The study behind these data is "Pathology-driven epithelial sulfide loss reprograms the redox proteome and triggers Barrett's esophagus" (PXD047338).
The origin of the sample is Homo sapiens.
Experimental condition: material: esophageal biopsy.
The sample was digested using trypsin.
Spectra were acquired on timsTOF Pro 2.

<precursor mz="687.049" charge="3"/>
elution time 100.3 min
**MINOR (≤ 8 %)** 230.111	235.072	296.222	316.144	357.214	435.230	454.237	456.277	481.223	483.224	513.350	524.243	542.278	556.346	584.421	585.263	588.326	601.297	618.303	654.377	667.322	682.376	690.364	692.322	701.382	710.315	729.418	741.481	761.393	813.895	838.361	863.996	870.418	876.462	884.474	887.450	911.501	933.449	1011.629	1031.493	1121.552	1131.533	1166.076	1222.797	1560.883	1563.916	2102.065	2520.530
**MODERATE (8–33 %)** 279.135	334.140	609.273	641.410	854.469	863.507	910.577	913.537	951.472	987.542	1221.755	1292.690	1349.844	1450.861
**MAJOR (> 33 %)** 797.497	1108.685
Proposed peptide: M[Oxidation]SVFQTQLPTLGVGALKPR [very strong]
Modified residues: oxidation on M1
Backbone bonds with an ion: 11 of 18
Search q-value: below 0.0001
Protein: Protein transport protein Sec24A (SEC24A, O95486)
Identified fragments: y4 (513.350) | y6 (641.410) | y8 (797.497) | y9 (910.577) | y10 (1011.629) | y11 (1108.685) | y12 (1221.755) | y13 (1349.844) | y14 (1450.861) | y16^2 (863.507) | b2 (235.072) | b3 (334.140) | b5 (609.273) | b6 (710.315) | b7 (838.361) | b8 (951.472) | b8-18 (933.449) | b9-17 (1031.493) | b10-18 (1131.533) | internal-QT (230.111)